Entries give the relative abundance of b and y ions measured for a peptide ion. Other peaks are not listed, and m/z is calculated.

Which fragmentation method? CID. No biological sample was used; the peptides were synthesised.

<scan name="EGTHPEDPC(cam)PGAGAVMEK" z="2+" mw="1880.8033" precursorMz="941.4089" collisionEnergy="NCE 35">
<masses>276.155 407.196 425.178 506.264 522.231 560.722 577.301 616.276 624.751 634.323 651.273 653.262 688.780 705.360 762.381 766.300 797.853 848.377 859.434 868.356 876.888 1019.465 1023.384 1116.518 1177.458 1231.545 1248.495 1305.516 1360.587 1376.554 1457.640 1475.622 1735.705</masses>
<heights>0.1 11.1 7.9 3.2 0.5 0.2 0.9 0.5 1.9 4.5 2.9 0.5 3.7 2.3 1.0 41.8 7.1 3.2 17.4 4.8 13.8 1.1 7.8 100.0 1.0 6.7 3.2 0.4 1.7 2.6 41.7 4.7 1.7</heights>
<label>"y2" "y3" "b4" "y4" "b5" "b10^2+" "y5" "y12^2+" "b12^2+" "y6" "b6" "b13^2+" "b14^2+" "y7" "y8" "b7" "y15^2+" "y16^2+" "y9" "b17^2+" "y17^2+" "y10" "b9" "y11" "b11" "y12" "b12" "b13" "y13" "b14" "y14" "b15" "b17"</label>
</scan>

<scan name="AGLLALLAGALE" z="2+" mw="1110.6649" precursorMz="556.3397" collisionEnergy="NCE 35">
<masses>242.150 261.145 332.182 355.234 389.203 426.271 460.240 539.355 573.324 652.439 686.408 723.476 757.445 780.498 851.535 870.529 964.619</masses>
<heights>4.6 12.7 11.7 6.9 12.5 22.8 26.0 100.0 53.7 26.8 27.2 19.5 12.1 6.0 12.6 2.9 20.2</heights>
<label>"b3" "y2" "y3" "b4" "y4" "b5" "y5" "b6" "y6" "b7" "y7" "b8" "y8" "b9" "b10" "y9" "b11"</label>
</scan>

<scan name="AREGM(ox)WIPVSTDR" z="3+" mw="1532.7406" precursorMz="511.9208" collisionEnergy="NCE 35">
<masses>175.119 179.098 196.100 228.146 239.616 281.126 289.151 290.146 337.677 357.188 374.166 391.194 394.219 414.210 430.708 478.226 479.234 487.259 528.768 561.245 572.284 577.294 622.808 653.808 674.347 680.322 747.324 787.431 860.408 973.510 1056.530</masses>
<heights>0.7 0.1 0.1 1.2 0.1 0.1 0.2 0.1 42.7 0.4 2.7 1.5 0.6 0.4 95.2 5.4 3.8 0.8 1.7 0.8 1.9 1.8 4.3 0.5 100.0 0.4 5.4 0.2 15.2 0.1 0.1</heights>
<label>"y1" "b3^2+" "y3^2+" "b2" "y4^2+" "b5^2+" "y5^2+" "y2" "y6^2+" "b3" "b6^2+" "y3" "y7^2+" "b4" "b7^2+" "y4" "b8^2+" "y8^2+" "b9^2+" "b5" "b10^2+" "y5" "b11^2+" "y11^2+" "y6" "b12^2+" "b6" "y7" "b7" "y8" "b9"</label>
</scan>

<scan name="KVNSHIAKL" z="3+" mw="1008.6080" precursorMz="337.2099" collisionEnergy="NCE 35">
<masses>132.102 166.121 215.126 222.663 228.171 260.197 283.656 291.192 334.708 340.198 342.214 375.716 391.730 429.246 439.764 441.264 444.318 566.305 581.377 668.409 679.389 750.426</masses>
<heights>10.2 0.3 1.2 10.1 1.6 11.2 34.6 12.0 0.5 1.6 0.2 11.8 46.3 2.6 66.0 100.0 37.0 12.6 1.8 0.8 1.5 1.2</heights>
<label>"y1" "y3^2+" "b4^2+" "y4^2+" "b2" "y2" "b5^2+" "y5^2+" "y6^2+" "b6^2+" "b3" "b7^2+" "y7^2+" "b4" "b8^2+" "y8^2+" "y4" "b5" "y5" "y6" "b6" "b7"</label>
</scan>

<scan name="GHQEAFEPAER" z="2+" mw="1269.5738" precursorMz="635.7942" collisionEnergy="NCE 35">
<masses>195.088 301.151 304.162 323.146 375.199 400.172 410.203 452.189 472.251 474.725 523.226 538.754 548.738 601.294 607.283 670.294 748.362 799.337 819.400 896.390 948.442 967.427 1076.501 1096.469</masses>
<heights>27.4 0.2 1.1 20.4 1.1 0.7 0.7 24.3 84.0 0.2 35.7 10.8 0.4 38.3 11.9 29.0 64.8 67.8 55.9 0.9 77.2 1.5 100.0 7.5</heights>
<label>"b2" "y5^2+" "y2" "b3" "y3" "b7^2+" "y7^2+" "b4" "y4" "y8^2+" "b5" "y9^2+" "b10^2+" "y5" "y10^2+" "b6" "y6" "b7" "y7" "b8" "y8" "b9" "y9" "b10"</label>
</scan>

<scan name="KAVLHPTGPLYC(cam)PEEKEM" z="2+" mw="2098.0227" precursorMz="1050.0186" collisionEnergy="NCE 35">
<masses>407.196 412.292 451.266 536.238 549.351 589.340 646.404 648.286 665.281 669.355 676.797 717.882 727.321 747.451 762.334 775.847 782.403 804.473 844.376 846.924 901.525 910.972 922.365 950.453 975.493 1014.609 1085.428 1177.673 1198.512 1295.565 1337.703 1352.586 1434.756 1453.634 1550.687 1563.799 1687.745 1692.841 1800.829 1820.936</masses>
<heights>18.9 5.6 11.0 42.7 54.2 4.6 7.6 13.0 9.6 10.8 7.7 15.9 17.7 11.7 40.4 15.7 14.6 11.8 8.0 50.4 56.0 40.1 46.7 28.8 78.0 100.0 6.0 33.2 4.6 8.0 35.5 14.0 6.1 9.7 81.6 13.6 1.7 8.5 1.5 3.6</heights>
<label>"y3" "b4" "b9^2+" "y4" "b5" "b11^2+" "b6" "y10^2+" "y5" "b12^2+" "y11^2+" "b13^2+" "y12^2+" "b7" "y6" "y13^2+" "b14^2+" "b8" "y14^2+" "b15^2+" "b9" "b16^2+" "y7" "y16^2+" "b17^2+" "b10" "y8" "b11" "y9" "y10" "b12" "y11" "b13" "y12" "y13" "b14" "y14" "b15" "y15" "b16"</label>
</scan>

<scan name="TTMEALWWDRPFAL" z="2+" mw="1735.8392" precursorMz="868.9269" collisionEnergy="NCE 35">
<masses>334.143 350.207 447.260 452.737 463.186 534.223 545.777 602.319 603.361 637.838 645.800 647.307 694.327 702.359 718.388 767.861 767.879 818.403 833.386 904.468 1019.466 1090.547 1134.492 1203.631 1274.668 1290.594 1387.646 1403.711 1534.715 1534.751 1605.752 1635.799</masses>
<heights>1.0 0.9 49.1 0.2 2.7 4.8 0.3 2.0 34.6 2.0 3.9 16.1 3.6 6.8 48.2 32.4 32.4 1.2 28.1 83.8 18.0 65.2 15.6 15.2 8.3 100.0 0.5 3.0 2.9 2.9 0.4 0.1</heights>
<label>"b3" "y3" "y4" "y7^2+" "b4" "b5" "y8^2+" "y9^2+" "y5" "y10^2+" "b10^2+" "b6" "b11^2+" "y11^2+" "y6" "b12^2+" "y12^2+" "y13^2+" "b7" "y7" "b8" "y8" "b9" "y9" "y10" "b10" "b11" "y11" "b12" "y12" "b13" "y13"</label>
</scan>

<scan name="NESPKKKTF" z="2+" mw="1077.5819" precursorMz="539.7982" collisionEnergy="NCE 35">
<masses>166.086 244.093 267.134 331.125 374.739 395.229 406.735 418.255 457.259 482.777 523.324 556.273 651.419 684.367 748.472 812.462 835.504 913.510</masses>
<heights>7.7 31.3 29.0 12.0 9.1 15.6 45.4 100.0 29.1 7.5 19.9 4.4 3.3 14.6 44.5 31.4 35.4 6.3</heights>
<label>"y1" "b2" "y2" "b3" "y6^2+" "y3" "b7^2+" "y7^2+" "b8^2+" "y8^2+" "y4" "b5" "y5" "b6" "y6" "b7" "y7" "b8"</label>
</scan>

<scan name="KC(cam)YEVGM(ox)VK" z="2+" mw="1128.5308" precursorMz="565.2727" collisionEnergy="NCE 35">
<masses>246.181 275.157 289.133 291.123 339.678 369.168 393.217 421.210 442.686 450.238 452.196 492.220 501.225 549.307 581.239 678.349 680.307 737.329 841.412 884.364 983.432 1001.443</masses>
<heights>2.7 0.4 8.0 0.1 0.1 0.5 2.0 0.7 3.4 15.0 2.5 4.1 15.3 20.0 5.2 14.3 6.6 2.3 43.5 9.0 10.9 100.0</heights>
<label>"y2" "y5^2+" "b2" "b4^2+" "y6^2+" "b6^2+" "y3" "y7^2+" "b7^2+" "y4" "b3" "b8^2+" "y8^2+" "y5" "b4" "y6" "b5" "b6" "y7" "b7" "b8" "y8"</label>
</scan>